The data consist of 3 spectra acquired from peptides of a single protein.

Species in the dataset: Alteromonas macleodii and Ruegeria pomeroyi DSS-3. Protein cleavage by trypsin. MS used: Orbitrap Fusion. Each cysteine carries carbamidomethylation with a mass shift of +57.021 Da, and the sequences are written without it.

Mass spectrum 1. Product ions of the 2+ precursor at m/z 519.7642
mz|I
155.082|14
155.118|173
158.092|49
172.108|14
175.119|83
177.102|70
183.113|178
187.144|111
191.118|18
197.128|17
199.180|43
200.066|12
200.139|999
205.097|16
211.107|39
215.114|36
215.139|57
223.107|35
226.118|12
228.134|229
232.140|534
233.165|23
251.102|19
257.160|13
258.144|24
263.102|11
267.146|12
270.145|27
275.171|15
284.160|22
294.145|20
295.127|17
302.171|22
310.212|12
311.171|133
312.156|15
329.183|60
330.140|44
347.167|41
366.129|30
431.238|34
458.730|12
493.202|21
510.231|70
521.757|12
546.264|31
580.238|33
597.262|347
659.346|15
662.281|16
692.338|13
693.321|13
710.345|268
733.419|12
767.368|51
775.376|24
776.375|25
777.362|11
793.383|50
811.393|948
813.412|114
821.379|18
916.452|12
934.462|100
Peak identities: 175.119 (y1 +R), 232.140 (y2 +G), 347.167 (y3 +D), 510.231 (y4 +Y), 597.262 (y5 +S), 710.345 (y6 +L), 811.393 (y7 +T), 228.134 (b2 +NI), 329.183 (b3 +T), 158.092 (y1-NH3), 215.114 (y2-NH3), 330.140 (y3-NH3), 493.202 (y4-NH3), 580.238 (y5-NH3), 692.338 (y6-H2O), 693.321 (y6-NH3), 793.383 (y7-H2O), 211.107 (b2-NH3), 311.171 (b3-H2O), 312.156 (b3-NH3), 200.139 (a2), 187.144 (internal-IT-CO), 197.128 (internal-IT-H2O), 215.139 (internal-IT), 223.107 (internal-SY-CO), 251.102 (internal-SY), 284.160 (internal-TLS-H2O), 302.171 (internal-TLS), 366.129 (internal-SYD)
Likeliest peptide: NITLSYDGR [very strong]

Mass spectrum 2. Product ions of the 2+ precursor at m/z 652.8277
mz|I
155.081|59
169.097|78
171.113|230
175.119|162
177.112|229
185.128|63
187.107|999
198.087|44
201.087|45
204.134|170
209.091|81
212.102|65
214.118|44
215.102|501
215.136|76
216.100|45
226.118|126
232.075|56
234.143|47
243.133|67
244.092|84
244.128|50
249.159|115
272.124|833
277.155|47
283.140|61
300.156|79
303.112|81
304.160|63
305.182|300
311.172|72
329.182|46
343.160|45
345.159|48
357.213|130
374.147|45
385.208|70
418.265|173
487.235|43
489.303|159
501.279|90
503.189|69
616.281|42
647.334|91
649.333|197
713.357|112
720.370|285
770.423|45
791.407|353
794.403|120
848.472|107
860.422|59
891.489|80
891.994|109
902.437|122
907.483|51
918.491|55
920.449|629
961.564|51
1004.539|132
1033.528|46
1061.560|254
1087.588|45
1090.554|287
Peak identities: 204.134 (y2 +GK), 305.182 (y3 +T), 418.265 (y4 +L), 489.303 (y5 +A), 649.333 (y6 +C), 720.370 (y7 +A), 791.407 (y8 +A), 920.449 (y9 +E), 1033.528 (y10 +I), 1090.554 (y11 +G), 215.102 (b2 +DV), 272.124 (b3 +G), 385.208 (b4 +I), 902.437 (y9-H2O), 187.107 (a2), 244.128 (a3), 357.213 (a4), 171.113 (internal-GI), 185.128 (internal-AL), 201.087 (internal-EA), 232.075 (internal-AC), 243.133 (internal-IE), 300.156 (internal-GIE), 303.112 (internal-AAC), 345.159 (internal-CAL), 374.147 (internal-AACA)
Likeliest peptide: DVGIEAACALTGK [very strong]
Probable second peptide in the scan: DKGPLFTLEER [z=2] - 175.119 (y1), 304.160 (y2), 647.334 (y5), 794.403 (y6), 907.483 (y7), 1004.539 (y8), 1061.560 (y9)

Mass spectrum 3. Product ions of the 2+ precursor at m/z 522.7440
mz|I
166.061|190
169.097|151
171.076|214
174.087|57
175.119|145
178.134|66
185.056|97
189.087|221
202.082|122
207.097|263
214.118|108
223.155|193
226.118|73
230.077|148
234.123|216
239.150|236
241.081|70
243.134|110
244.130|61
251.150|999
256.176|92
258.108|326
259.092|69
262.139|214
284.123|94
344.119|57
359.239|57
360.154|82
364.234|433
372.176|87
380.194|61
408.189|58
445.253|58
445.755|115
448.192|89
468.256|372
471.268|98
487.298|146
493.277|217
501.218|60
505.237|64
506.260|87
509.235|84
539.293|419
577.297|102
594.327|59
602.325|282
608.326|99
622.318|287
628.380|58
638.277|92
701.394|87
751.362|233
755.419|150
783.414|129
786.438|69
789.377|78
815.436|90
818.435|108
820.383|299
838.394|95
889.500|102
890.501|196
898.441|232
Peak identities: 207.097 (y2 +TS), 251.150 (b2 +LH), 364.234 (b3 +L), 493.277 (b4 +E), 622.318 (b5 +E), 751.362 (b6 +E), 838.394 (b7 +S), 189.087 (y2-H2O), 820.383 (b7-H2O), 223.155 (a2), 594.327 (a5), 372.176 (internal-LEE), 380.194 (internal-HLE), 501.218 (internal-LEEE), 509.235 (internal-HLEE)
Likeliest peptide: LHLEEESTS [very strong]

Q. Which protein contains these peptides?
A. Uncharacterized protein (SPO0915, Q5LUY7, Ruegeria pomeroyi).

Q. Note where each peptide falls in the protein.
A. DVGIEAACALTGK (50-62), NITLSYDGR (108-116), LHLEEESTS (178-186).

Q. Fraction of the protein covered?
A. Out of 186 residues, 31; that is 17%.